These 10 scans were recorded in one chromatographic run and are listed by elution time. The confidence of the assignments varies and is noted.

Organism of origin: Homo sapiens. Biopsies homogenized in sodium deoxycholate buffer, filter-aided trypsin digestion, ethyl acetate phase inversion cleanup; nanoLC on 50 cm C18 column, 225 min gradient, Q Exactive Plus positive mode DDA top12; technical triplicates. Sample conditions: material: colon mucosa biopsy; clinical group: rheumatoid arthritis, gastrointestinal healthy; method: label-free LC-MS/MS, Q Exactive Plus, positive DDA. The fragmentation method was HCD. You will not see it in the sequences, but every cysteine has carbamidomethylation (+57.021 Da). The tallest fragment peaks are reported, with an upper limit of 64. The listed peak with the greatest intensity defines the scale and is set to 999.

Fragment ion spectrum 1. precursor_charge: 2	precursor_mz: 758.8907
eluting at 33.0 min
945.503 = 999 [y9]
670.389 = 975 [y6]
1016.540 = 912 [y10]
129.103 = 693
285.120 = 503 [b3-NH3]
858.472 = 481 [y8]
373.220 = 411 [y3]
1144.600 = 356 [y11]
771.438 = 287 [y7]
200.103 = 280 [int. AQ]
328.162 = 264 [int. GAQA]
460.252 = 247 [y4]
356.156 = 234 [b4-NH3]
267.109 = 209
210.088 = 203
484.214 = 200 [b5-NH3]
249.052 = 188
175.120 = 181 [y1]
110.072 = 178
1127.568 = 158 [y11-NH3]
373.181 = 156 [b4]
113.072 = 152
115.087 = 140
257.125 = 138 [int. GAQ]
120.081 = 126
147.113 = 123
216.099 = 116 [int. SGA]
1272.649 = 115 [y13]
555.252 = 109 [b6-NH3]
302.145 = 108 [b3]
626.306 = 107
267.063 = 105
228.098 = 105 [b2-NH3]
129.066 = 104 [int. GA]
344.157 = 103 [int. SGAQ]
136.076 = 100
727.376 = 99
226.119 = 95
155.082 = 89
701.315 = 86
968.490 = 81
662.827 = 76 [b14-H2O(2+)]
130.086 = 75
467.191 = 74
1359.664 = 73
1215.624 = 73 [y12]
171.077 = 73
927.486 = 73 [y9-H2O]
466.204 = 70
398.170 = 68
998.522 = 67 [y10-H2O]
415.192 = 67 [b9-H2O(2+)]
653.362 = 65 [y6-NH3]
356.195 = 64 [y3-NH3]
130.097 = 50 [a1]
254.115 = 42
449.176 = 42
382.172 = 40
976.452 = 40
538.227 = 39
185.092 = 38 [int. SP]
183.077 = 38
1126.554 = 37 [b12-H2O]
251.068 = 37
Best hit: R(+0.98)SGAQASSTPLSPTR (prob. 99%)
Formula: C61H105N21O24
Monoisotopic mass: 1515.7641 Da
Explained intensity: 70%
Species: Homo sapiens
Precursor neutral mass: 1515.767 Da
Order not shown by the fragments: R1-S2, P10-L11, P13-T14

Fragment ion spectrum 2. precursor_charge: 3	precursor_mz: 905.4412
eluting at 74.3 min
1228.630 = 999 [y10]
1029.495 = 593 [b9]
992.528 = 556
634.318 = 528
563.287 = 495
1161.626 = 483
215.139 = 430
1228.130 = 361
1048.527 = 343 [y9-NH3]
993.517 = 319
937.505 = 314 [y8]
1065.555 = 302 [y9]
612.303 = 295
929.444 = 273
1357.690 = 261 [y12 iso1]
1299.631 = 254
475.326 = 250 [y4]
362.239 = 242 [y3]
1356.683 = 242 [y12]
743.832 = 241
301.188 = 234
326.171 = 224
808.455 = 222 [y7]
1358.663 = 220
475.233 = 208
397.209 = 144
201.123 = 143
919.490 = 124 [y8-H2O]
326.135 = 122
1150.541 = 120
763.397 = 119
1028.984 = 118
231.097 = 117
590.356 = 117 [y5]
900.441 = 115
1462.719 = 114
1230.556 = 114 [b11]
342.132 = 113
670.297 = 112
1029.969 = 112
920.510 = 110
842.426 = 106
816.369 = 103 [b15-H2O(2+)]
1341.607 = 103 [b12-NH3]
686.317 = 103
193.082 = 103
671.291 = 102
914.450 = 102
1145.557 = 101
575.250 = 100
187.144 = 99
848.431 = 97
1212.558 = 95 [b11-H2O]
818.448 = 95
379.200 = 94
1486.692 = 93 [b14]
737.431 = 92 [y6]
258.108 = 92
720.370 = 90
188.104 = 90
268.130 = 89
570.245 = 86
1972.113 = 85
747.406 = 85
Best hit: GDDRKQTIDNSQGAYQEAFDISKK (prob. 90%)
Formula: C114H180N34O43
Monoisotopic mass: 2713.2944 Da
Explained intensity: 35%
Species: Homo sapiens
Precursor neutral mass: 2713.302 Da
Order not shown by the fragments: G1-D9, N10-S11, G13-A14, S22-K24

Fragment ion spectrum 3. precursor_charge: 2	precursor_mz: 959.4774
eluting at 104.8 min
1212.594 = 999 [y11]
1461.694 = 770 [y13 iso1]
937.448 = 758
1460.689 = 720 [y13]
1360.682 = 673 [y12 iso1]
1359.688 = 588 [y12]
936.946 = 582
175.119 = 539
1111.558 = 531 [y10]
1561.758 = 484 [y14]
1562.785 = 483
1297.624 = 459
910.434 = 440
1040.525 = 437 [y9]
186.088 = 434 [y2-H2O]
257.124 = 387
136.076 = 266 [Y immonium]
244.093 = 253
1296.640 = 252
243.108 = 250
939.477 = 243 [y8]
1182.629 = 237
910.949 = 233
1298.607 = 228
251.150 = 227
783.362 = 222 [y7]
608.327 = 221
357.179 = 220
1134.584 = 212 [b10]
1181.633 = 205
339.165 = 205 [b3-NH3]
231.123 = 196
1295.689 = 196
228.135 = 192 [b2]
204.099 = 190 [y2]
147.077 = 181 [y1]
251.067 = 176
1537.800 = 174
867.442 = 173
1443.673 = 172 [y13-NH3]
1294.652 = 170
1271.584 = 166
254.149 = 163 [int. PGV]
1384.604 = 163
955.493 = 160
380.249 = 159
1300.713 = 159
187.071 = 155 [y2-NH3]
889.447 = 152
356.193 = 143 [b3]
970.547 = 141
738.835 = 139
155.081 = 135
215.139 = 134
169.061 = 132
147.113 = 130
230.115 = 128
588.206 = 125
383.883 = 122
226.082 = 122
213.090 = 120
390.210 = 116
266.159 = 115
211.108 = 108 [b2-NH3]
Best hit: LNQTTFTATRPGVYYGQ at M+1 (prob. 90%)
Formula: C86H129N23O27
Monoisotopic mass: 1915.9428 Da
Explained intensity: 46%
Species: Homo sapiens
Precursor neutral mass: 1916.940 Da (M+1 peak)
Order not shown by the fragments: L1-N2, P11-Y15

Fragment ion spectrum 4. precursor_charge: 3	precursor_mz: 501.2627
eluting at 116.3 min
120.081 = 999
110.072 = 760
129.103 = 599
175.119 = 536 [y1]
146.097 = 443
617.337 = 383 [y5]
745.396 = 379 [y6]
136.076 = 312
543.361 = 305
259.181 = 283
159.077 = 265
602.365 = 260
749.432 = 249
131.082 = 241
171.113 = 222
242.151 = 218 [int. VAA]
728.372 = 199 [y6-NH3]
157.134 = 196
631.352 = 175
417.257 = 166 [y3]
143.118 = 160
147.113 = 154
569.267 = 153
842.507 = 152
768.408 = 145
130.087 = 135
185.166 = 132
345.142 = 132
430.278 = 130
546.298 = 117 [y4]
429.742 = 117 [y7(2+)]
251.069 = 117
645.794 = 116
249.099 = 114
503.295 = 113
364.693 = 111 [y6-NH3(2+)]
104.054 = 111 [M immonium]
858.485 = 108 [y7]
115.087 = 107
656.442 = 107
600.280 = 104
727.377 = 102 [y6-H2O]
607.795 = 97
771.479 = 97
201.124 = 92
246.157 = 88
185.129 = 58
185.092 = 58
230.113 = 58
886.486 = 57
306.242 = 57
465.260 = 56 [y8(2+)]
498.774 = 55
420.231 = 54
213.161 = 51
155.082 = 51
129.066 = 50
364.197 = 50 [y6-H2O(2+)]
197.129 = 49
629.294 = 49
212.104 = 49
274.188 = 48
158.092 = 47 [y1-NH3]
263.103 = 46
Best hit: (+43.01)-DMIVAAIQAEKNR (prob. 90%)
Formula: C62H108N20O21S
Monoisotopic mass: 1500.7719 Da
Explained intensity: 24%
Species: Homo sapiens
Precursor neutral mass: 1500.766 Da
Order not shown by the fragments: D1-A5, K11-N12

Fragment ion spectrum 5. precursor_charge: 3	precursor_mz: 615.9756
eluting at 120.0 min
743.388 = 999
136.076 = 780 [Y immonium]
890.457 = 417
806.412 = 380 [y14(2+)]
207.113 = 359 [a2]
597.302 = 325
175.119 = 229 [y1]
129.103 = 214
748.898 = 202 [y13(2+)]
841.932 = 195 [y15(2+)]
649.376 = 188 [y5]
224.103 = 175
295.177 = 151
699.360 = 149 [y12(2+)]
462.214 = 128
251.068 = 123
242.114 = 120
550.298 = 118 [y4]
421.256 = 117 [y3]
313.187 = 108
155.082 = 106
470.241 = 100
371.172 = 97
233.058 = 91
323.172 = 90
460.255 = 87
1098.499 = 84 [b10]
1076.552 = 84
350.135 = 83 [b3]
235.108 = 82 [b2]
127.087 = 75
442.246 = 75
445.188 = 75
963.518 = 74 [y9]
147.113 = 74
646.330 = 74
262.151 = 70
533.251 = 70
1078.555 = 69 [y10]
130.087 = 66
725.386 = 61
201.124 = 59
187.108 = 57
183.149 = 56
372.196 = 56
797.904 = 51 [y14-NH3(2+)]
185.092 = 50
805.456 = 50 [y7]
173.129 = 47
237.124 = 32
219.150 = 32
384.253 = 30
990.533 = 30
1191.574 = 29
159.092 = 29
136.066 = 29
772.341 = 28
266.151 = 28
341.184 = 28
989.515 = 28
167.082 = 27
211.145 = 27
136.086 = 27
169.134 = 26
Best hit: YADVYRDGTGVVEFVR (prob. 99%)
Formula: C83H124N22O26
Monoisotopic mass: 1844.9057 Da
Explained intensity: 40%
Species: Homo sapiens
Precursor neutral mass: 1844.905 Da
Order not shown by the fragments: Y5-R6, G8-T9, F14-V15

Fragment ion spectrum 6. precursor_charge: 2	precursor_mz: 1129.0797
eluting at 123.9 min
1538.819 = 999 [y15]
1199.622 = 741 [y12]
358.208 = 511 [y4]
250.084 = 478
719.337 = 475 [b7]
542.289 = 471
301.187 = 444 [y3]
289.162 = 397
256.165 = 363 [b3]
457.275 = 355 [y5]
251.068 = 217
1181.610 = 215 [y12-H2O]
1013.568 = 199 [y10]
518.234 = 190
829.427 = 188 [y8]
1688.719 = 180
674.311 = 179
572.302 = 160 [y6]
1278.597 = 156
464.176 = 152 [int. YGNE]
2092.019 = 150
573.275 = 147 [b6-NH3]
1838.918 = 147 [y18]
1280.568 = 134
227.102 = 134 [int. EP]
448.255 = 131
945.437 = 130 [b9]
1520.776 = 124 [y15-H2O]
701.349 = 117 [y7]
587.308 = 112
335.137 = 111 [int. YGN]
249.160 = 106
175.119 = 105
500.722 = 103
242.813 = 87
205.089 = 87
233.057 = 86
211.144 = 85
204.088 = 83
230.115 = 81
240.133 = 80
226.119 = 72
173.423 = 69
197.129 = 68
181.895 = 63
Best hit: AAIYGNEPEIGEALKEDVGPGK (prob. 90%)
Formula: C99H157N25O35
Monoisotopic mass: 2256.1274 Da
Explained intensity: 59%
Species: Homo sapiens
Precursor neutral mass: 2256.145 Da
Order not shown by the fragments: A1-I3, G5-E7, P8-E9, G11-E12, A13-L14, P20-K22

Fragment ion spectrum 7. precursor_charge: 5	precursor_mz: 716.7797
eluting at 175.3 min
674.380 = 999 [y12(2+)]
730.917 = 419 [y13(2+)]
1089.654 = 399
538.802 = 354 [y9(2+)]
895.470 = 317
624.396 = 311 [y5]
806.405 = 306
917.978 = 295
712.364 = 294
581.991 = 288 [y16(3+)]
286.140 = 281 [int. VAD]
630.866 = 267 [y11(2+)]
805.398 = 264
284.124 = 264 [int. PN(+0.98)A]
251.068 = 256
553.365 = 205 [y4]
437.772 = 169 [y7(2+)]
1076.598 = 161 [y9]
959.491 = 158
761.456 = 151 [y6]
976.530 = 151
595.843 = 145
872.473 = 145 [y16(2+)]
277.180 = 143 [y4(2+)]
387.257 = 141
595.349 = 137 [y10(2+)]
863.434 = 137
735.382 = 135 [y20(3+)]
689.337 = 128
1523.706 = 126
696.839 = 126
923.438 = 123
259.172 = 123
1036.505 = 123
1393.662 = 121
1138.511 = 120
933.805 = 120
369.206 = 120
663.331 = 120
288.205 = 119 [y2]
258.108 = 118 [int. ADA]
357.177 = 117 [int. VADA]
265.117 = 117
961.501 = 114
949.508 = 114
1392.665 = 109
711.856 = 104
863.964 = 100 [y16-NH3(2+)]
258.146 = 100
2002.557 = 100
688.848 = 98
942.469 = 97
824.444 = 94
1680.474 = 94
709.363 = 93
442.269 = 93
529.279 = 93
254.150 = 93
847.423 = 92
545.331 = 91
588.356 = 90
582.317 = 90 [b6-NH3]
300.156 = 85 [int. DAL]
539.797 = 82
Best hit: GKKVADALTNAVAHVDDMPN(+0.98)ALSALSDLHAHKLR (prob. 70%); GKKVADALTN(+0.98)AVAHVDDMPNALSALSDLHAHKLR (prob. 15%)
The doubt is over which residue is modified.
Species: Homo sapiens
Precursor neutral mass: 3578.862 Da

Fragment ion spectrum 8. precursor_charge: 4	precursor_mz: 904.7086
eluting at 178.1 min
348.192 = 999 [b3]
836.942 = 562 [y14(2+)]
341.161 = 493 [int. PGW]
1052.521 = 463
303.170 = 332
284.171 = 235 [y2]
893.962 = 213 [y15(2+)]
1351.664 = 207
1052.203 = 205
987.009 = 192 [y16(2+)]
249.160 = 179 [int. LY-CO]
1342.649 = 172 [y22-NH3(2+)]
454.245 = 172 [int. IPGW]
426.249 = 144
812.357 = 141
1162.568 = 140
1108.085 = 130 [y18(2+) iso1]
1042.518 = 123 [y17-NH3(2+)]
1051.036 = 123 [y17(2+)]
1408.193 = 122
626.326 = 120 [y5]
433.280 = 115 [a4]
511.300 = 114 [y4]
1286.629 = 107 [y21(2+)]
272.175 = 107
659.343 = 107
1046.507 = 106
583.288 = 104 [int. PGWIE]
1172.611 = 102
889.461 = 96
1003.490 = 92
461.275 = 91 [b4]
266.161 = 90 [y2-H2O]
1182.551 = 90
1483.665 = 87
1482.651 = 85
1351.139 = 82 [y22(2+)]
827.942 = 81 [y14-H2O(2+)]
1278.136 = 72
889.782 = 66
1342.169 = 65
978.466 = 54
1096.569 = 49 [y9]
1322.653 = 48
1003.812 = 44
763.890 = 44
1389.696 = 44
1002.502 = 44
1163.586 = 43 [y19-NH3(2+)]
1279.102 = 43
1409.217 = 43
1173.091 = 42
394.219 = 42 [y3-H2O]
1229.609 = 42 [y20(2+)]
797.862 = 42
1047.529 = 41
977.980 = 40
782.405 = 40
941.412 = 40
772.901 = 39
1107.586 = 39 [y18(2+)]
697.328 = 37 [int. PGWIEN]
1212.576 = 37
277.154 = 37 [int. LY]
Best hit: ALYIPGWIENDEIQWNPPRPEINKDDVQHK at M+1 (prob. 85%); something else (prob. 15%)
Formula: C164H244N44O49
Monoisotopic mass: 3613.7954 Da
Explained intensity: 58%
Species: Homo sapiens
Precursor neutral mass: 3614.805 Da (M+1 peak)
Order not shown by the fragments: A1-Y3, P5-I8, D11-E12, P17-E21, I22-D25, V27-Q28, H29-K30

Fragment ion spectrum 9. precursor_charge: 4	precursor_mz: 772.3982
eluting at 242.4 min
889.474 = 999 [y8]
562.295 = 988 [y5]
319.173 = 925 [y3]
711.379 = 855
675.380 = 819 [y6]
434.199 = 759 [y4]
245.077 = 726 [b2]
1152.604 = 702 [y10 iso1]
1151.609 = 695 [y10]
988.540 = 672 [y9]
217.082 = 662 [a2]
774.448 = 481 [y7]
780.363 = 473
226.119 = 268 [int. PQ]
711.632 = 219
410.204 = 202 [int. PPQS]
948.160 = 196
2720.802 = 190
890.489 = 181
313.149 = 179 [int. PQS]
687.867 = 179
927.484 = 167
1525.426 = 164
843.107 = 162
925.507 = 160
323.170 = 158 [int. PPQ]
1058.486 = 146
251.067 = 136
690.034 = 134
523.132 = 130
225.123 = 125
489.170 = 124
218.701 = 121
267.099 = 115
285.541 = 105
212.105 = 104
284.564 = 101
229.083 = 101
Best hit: DEPPQSPWDRVKDLATVYVDVLKDSGR at M+1 (prob. 90%)
Formula: C136H213N37O45
Monoisotopic mass: 3084.5516 Da
Explained intensity: 68%
Species: Homo sapiens
Precursor neutral mass: 3085.564 Da (M+1 peak)
Order not shown by the fragments: D1-E2, P3-V17, S25-R27

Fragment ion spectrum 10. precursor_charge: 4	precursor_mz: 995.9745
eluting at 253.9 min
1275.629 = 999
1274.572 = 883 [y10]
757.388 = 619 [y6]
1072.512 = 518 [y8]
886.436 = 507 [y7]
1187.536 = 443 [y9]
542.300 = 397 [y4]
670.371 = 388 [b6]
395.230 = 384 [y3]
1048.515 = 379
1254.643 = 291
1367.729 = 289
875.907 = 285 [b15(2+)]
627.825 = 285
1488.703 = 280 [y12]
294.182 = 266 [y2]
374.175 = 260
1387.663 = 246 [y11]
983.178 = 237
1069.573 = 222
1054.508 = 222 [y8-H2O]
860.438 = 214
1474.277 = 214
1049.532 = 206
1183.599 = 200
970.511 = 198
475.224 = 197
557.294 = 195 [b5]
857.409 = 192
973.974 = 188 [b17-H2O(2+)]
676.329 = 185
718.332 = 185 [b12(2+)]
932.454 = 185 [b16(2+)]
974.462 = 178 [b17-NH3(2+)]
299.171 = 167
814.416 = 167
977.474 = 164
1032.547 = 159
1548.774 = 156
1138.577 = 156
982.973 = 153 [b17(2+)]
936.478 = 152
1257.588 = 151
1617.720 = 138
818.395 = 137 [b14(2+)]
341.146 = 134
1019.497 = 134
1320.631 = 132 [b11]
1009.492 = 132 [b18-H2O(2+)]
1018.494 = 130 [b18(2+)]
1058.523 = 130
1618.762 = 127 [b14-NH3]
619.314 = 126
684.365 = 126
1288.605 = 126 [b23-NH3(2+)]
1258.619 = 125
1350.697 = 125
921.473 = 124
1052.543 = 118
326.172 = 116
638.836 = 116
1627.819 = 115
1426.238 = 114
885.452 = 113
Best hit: LDKEALKDEYDDLSDLTAAQQETLSDWESQFTFK at M+1 (prob. 90%)
Formula: C175H263N41O65
Monoisotopic mass: 3978.8535 Da
Explained intensity: 49%
Species: Homo sapiens
Precursor neutral mass: 3979.869 Da (M+1 peak)
Order not shown by the fragments: L1-A5, K7-D11, L13-S14, A19-E22, S29-Q30, F33-K34